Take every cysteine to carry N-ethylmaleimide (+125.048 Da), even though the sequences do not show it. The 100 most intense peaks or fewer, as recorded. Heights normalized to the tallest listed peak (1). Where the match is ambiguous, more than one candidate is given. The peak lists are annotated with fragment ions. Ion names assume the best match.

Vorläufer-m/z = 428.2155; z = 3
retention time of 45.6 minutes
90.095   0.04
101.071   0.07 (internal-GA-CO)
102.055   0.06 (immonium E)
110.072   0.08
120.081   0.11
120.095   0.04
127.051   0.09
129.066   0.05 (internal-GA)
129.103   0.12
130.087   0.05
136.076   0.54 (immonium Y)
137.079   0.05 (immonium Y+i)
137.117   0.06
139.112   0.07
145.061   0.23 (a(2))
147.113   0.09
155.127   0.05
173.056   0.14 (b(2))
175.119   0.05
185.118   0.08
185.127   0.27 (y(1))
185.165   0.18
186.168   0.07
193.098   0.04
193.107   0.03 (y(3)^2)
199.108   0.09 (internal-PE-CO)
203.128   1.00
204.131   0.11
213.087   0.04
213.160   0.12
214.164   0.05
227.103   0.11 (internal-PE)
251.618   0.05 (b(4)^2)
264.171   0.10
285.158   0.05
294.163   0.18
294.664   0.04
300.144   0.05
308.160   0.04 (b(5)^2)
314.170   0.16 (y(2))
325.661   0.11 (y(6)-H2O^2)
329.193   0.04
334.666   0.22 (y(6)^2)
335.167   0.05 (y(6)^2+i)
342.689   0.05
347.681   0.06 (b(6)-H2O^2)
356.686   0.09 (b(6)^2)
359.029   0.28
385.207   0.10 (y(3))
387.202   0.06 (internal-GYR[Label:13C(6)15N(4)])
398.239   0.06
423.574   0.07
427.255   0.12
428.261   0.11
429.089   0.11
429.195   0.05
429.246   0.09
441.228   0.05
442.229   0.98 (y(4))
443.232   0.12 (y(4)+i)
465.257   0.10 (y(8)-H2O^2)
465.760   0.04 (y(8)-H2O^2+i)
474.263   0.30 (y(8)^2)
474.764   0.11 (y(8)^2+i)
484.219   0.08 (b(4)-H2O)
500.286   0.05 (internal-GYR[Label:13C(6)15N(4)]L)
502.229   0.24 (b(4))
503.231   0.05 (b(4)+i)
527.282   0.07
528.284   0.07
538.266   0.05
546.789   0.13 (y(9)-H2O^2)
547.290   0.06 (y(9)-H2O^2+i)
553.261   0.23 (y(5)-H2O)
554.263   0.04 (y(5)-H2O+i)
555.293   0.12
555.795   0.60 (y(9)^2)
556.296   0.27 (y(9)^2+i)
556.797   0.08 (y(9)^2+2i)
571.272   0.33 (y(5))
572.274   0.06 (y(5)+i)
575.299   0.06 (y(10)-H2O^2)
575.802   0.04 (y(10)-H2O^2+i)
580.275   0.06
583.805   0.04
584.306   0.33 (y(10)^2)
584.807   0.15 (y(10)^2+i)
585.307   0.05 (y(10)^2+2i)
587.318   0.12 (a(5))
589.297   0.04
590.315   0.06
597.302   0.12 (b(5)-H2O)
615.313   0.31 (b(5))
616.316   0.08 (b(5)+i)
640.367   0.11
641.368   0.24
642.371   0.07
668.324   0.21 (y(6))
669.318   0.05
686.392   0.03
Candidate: DGYR[Label:13C(6)15N(4)]LPEGAER[Label:13C(6)15N(4)] (0.99)
Theoretical neutral mass: 1281.6217 Da | Bonds covered: 10 of 10 | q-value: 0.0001 | Protein: Protein misato (mst, O01939) | Species: Drosophila melanogaster

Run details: This one is from Drosophila melanogaster. The sample: strain: S2R+; material: cells; silac mix: Hakai knockdown (heavy) vs lacZ control knockdown (light), forward. enzyme=trypsin. The fragmentation method was HCD, and the measurements were made on Q Exactive Plus.